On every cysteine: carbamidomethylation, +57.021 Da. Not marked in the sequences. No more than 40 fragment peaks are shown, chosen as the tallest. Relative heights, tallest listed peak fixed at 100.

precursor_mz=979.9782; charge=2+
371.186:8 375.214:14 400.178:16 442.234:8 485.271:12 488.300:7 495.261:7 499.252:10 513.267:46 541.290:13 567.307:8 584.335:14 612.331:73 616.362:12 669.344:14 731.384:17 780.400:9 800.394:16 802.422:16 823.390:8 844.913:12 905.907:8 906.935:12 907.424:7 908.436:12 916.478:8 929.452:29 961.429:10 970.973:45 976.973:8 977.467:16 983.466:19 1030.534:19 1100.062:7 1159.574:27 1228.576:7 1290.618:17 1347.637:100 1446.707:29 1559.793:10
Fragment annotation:
1347.637  y_11
612.331  b_7
513.267  b_6
970.973  precursor-18^2+
929.452  b_10
1446.707  y_12
1159.574  y_9
1030.534  y_8
731.384  y_5
1290.618  y_10
800.394  b_9
802.422  y_6
400.178  b_5
669.344  b_8
584.335  a_7
375.214  y_2
485.271  a_6
906.935  b_17^2+
616.362  y_4
844.913  y_14^2+
1559.793  y_13
780.400  y_13^2+
1228.576  b_13
495.261  b_6-18
488.300  y_3
Leading candidate: AAGAELVGMEDLADQIK(succ)K, probability 0.90
Theoretical neutral mass: 1957.9667 Da; Precursor error: -12.7 ppm; Matched intensity: 79%; Bond coverage: 13 of 17; Residues the ladder does not order: A1-A4, D11-L12

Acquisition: Enzyme: trypsin.